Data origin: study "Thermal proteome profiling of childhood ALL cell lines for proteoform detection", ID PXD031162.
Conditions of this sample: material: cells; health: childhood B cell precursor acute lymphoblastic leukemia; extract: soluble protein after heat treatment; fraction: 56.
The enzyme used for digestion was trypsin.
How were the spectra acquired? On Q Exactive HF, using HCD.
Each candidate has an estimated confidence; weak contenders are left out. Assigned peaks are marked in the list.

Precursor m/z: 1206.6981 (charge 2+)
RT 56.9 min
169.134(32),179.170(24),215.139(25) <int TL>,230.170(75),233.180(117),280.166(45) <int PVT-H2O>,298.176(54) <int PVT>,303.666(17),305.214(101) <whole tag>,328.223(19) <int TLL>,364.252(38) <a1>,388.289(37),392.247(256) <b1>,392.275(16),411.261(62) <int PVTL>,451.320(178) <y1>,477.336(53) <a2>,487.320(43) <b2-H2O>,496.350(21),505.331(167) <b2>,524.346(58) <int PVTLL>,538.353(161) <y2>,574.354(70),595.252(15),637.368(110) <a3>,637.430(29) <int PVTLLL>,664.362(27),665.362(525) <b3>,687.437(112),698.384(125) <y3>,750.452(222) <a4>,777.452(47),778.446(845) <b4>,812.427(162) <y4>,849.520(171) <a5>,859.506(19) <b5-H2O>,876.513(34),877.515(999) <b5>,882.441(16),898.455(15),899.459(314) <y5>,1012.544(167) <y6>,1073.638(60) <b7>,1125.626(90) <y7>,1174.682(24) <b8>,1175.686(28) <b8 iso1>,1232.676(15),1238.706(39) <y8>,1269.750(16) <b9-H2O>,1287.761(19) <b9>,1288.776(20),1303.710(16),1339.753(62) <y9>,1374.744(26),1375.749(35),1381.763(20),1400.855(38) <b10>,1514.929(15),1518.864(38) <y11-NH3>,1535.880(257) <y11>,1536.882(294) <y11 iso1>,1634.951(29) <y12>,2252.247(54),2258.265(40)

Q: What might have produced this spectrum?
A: (+304.21)-SLC(+57.02)LVPVTLLLSNC(+57.02)SK(+304.21), confident, 99%

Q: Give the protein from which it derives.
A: Trafficking protein particle complex subunit 8 (TRAPPC8, Q9Y2L5), residues 1328 to 1343.